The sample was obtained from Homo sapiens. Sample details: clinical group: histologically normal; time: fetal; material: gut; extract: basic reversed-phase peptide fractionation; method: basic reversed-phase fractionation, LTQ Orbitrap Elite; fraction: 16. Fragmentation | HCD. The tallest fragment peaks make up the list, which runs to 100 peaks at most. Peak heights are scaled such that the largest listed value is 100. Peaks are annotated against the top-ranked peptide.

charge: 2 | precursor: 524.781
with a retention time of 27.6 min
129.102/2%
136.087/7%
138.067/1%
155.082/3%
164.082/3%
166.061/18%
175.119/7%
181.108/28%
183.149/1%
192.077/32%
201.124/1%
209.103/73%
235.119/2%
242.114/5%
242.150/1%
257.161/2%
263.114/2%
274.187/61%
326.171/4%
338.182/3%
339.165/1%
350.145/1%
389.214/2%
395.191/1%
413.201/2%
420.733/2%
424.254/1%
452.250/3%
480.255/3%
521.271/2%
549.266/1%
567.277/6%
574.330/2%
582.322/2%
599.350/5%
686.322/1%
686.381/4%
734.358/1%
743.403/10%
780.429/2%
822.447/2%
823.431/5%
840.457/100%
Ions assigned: {"int PG": 155.082, "y1": 175.119, "a2": 181.108, "b2": 209.103, "int HP": 235.119, "int PGS": 242.114, "y2-17": 257.161, "y2": 274.187, "int PID": 326.171, "int PGSP": 339.165, "y3": 389.214, "int SPID": 413.201, "y8^2+": 420.733, "int PGSPI": 452.250, "y9-18^2+": 480.255, "int PGSPID": 567.277, "y5-17": 582.322, "y5": 599.350, "y6": 686.381, "y7": 743.403, "y8-18": 822.447, "y8-17": 823.431, "y8": 840.457}
Best candidate: AHPGSPIDVR
P(correct): 99%
Mods: none; Chemical formula: C45H73N15O14; Monoisotopic mass: 1047.5461 Da; Backbone bonds with an ion: 7 of 9; Protein's organism: Homo sapiens; Neutral mass: 1047.547 Da; Residues the ladder does not order: A1-H2, P6-I7